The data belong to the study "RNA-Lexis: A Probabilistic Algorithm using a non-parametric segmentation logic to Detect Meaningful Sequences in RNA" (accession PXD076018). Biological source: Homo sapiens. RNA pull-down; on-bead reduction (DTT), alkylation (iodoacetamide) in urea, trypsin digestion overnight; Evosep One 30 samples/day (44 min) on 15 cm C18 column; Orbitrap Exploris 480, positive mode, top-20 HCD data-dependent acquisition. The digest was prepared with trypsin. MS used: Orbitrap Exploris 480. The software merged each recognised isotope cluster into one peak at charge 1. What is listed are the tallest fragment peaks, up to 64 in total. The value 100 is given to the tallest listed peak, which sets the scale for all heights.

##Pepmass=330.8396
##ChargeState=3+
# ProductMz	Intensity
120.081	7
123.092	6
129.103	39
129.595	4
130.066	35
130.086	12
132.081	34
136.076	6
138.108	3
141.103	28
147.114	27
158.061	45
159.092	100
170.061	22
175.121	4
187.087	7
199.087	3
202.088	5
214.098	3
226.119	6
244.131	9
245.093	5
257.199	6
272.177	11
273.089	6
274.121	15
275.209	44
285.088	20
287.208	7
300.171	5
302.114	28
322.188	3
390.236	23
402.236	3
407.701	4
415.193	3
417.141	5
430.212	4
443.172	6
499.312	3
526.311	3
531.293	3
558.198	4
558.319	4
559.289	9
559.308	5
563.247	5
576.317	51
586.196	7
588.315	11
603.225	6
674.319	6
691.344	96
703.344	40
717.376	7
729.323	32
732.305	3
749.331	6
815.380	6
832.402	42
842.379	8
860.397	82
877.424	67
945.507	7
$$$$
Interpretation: LWDWDKK (high)
Calculated mass: 989.4971 Da; Share of listed intensity explained: 59%; Bond coverage: 6 of 6; Organism: Homo sapiens; Measured neutral mass: 989.497 Da; Order not shown by the fragments: none
Matched peaks:
ion	m/z
y1-H2O	129.103
y2-NH3++	129.595
y1-NH3	130.086
y2++	138.108
y1	147.114
immonium W	159.092
int. DK	244.131
y2-H2O	257.199
a2	272.177
int. WD-CO	274.121
y2	275.209
b2	300.171
int. WD	302.114
y3	390.236
int. DWD	417.141
y6-H2O++	430.212
y4-NH3	559.289
y4	576.317
int. WDWD	603.225
y5-NH3	674.319
y5	691.344
y6-NH3	860.397
y6	877.424